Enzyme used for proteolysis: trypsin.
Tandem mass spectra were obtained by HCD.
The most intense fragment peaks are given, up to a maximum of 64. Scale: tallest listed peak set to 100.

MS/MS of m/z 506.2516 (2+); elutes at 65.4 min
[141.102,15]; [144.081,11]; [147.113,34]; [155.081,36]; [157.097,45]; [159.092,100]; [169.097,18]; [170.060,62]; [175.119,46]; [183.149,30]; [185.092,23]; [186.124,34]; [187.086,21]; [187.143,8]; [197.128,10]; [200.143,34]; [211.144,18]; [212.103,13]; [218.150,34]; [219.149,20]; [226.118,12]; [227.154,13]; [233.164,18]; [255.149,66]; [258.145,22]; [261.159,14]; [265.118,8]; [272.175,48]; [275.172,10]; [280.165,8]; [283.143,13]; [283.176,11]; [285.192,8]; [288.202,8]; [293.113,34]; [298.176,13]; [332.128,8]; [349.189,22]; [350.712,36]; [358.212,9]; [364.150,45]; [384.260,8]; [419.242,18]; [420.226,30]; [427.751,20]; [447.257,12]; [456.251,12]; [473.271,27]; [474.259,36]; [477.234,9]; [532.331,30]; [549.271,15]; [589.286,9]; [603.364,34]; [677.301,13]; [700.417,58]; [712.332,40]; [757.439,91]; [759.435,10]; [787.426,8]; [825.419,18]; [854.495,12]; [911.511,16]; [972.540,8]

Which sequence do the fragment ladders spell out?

For the precursor at m/z 506.2516 in charge state 2+, the neutral mass is 1010.489 Da.

Series: y; read from: C-terminus; start: water plus a proton (19.018):
y1 147.113: +128.095 = K
y2 218.150: +71.037 = A
y3 349.189: +131.039 = M
y4 420.226: +71.037 = A
y5 549.271: +129.045 = E
y6 712.332: +163.061 = Y
y7 825.419: +113.087 = L/I
MH+ minus the last y ion: 186.08 = W

The matched peptide is WLYEAMAK, calculated mass 1010.490 Da. The masses do not tell L from I, so that choice is not read from the ladders.

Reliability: 99%
Explained peaks: 147.113 [y1]; 218.150 [y2]; 349.189 [y3]; 420.226 [y4]; 549.271 [y5]; 712.332 [y6]; 825.419 [y7]; 272.175 [a2]; 332.128 [internal EAM]; 364.150 [internal YEA]; 477.234 [internal LYEA]; 159.092 [Imm-W]